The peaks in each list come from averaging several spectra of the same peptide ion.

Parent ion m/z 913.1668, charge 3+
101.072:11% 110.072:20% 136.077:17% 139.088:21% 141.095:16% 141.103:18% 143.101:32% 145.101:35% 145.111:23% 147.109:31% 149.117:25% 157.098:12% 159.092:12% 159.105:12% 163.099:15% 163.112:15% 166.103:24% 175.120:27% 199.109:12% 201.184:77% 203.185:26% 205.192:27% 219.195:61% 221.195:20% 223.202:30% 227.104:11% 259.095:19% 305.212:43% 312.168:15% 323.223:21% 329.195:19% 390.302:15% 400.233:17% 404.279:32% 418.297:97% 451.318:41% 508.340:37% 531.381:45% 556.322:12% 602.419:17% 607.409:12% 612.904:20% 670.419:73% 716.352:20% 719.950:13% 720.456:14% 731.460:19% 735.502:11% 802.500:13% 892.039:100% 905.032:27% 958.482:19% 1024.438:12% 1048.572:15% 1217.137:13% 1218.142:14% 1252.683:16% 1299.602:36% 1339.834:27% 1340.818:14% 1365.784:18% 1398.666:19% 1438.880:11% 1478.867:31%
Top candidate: [iTRAQ8plex]-VLLRPLLDDVPEDELC[Carbamidomethyl]GVAPGR [90%]
Modified residues: an iTRAQ 8-plex tag on the N-terminus and carbamidomethylation on C16
Intensity explained: 26%
Bonds covered: 10 of 21
Explained peaks: 175.120 is y1+ +R, 329.195 is y3+ +PG, 400.233 is y4+ +A, 556.322 is y6+ +GV, 716.352 is y7+ +C[Carbamidomethyl], 958.482 is y9+ +EL, 1299.602 is y12+ +PED, 1398.666 is y13+ +V, 404.279 is b1+ +[iTRAQ8plex]-V, 612.904 is b8++, 1339.834 is b9+ +D, 670.419 is b9++, 1438.880 is b10+ +V, 719.950 is b10++, 312.168 is y3-NH3+, 305.212 is tag ion, 720.456 is b10++ iso1, 1340.818 is b9+ iso1

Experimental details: The sample was taken from Escherichia coli. Fragmentation type: HCD.